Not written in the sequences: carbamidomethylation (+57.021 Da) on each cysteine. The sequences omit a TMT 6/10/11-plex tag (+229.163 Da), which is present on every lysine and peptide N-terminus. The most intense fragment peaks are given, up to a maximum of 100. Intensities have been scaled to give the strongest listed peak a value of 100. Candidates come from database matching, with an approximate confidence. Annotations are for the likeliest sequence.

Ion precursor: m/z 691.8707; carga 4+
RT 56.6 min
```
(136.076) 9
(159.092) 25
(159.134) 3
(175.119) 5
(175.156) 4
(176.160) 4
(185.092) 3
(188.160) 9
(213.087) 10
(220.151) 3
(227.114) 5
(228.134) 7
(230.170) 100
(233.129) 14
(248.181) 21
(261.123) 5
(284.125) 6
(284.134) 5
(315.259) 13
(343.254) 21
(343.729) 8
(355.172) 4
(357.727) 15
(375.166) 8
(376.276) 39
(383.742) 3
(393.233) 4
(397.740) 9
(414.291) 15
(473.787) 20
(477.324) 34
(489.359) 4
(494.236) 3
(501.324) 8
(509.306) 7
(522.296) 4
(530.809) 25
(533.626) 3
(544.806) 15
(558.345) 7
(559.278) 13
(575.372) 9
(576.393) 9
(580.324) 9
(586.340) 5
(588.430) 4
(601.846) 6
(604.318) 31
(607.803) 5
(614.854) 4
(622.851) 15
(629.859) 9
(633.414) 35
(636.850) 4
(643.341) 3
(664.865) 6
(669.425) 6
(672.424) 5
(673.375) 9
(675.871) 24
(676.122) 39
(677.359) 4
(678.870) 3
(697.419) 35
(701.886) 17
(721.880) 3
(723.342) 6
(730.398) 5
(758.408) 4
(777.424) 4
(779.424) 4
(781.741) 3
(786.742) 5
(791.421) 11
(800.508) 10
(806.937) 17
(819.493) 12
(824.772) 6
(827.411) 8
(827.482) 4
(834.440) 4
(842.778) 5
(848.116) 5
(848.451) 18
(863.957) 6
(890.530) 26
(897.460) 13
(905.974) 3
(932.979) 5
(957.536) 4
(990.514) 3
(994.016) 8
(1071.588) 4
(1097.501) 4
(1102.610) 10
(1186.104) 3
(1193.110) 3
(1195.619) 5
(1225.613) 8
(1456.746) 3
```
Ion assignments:
376.276	y1
477.324	y2
576.393	y3
633.414	y4
819.493	y5
890.530	y6
1102.610	y8
629.859	y9^2
673.375	y10^2
343.254	b1
414.291	b2
501.324	b3
558.345	b4
357.727	b5^2
544.806	b8^2
636.850	b10^2
664.865	y10-NH3^2
697.419	b5-NH3
397.740	b6-NH3^2
957.536	b7-NH3
1071.588	b8-NH3
1186.104	b20-H2O^2
315.259	a1
675.871	precursor-CH4SO^4
284.125	internal-PDA
375.166	internal-PYN
136.076	imm Y
159.092	imm W
230.170	cleaved tag
676.122	precursor-CH4SO^4 13C
Possible sequences:
1. IASGRPYNPSM(+15.99)SRPDAWGVTK	near certain, 99%
PTMs: oxidation on M11
Chemical formula: C116[13C]8H196N32[15N]2O35S
Precursor mass error: +0.2 ppm
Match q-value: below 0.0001
Taxon: Mus musculus
Neutral mass: 2763.454 Da
Stretches of unproven order: P6-N8, P9-S10, P14-D15

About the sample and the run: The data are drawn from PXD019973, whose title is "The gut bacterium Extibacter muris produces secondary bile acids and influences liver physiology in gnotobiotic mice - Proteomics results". The sample originates from Mus musculus. Mice were colonized from birth with the minimal microbiota Oligo-MM with or without Extibacter muris and fed a low-fat or high-fat diet for eight weeks. Liver proteomes were measured by TMT-labelled untargeted proteomics to assess the effect of E. muris colonization. The digest was prepared with trypsin. MS used: Q Exactive HF.